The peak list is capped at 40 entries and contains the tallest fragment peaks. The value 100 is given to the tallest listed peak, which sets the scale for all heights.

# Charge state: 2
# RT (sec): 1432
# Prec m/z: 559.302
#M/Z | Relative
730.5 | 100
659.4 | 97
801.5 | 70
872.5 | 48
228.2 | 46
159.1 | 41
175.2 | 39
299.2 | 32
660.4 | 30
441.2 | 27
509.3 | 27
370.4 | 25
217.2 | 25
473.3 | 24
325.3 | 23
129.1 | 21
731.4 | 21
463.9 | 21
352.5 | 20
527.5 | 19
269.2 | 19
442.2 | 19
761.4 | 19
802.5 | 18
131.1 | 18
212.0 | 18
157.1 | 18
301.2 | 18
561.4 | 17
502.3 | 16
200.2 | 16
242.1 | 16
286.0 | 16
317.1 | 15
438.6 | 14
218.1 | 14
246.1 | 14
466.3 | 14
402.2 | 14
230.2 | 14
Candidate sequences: {"TGSAAAVSAVQR": "confident"}
Mods: none
Elemental formula: C45H80N16O17
Monoisotopic mass: 1116.5887 Da
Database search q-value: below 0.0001
Source protein: Spermatogenesis-associated protein 20-like TRX domain-containing protein (MSMEI_5121, I7FJQ8)
Location: 216-227
Protein's organism: Mycolicibacterium smegmatis
Precursor neutral mass: 1116.589 Da
Stretches of unproven order: T1-G2, V7-S8, V10-Q11
Matched peaks: 131.1 is a2+; 157.1 is y1-H2O+; 159.1 is b2+; 175.2 is y1+; 228.2 is b3-H2O+; 246.1 is b3+; 299.2 is b4-H2O+; 317.1 is b4+; 402.2 is y3+; 441.2 is b6-H2O+; 473.3 is y4+; 659.4 is y6+; 660.4 is y6+ 13C; 730.5 is y7+; 731.4 is y7+ 13C; 801.5 is y8+; 802.5 is y8+ 13C; 872.5 is y9+

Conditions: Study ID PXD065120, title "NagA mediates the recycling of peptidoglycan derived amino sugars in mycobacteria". The sample was prepared from Mycolicibacterium smegmatis. Sample conditions: material: whole cells; medium: Middlebrook 7H9; time: mid-exponential phase (OD600 0.8); genotype: wild type. Cleaved with trypsin. Recorded on Orbitrap Fusion. Fragment m/z values are accurate only to about 0.5.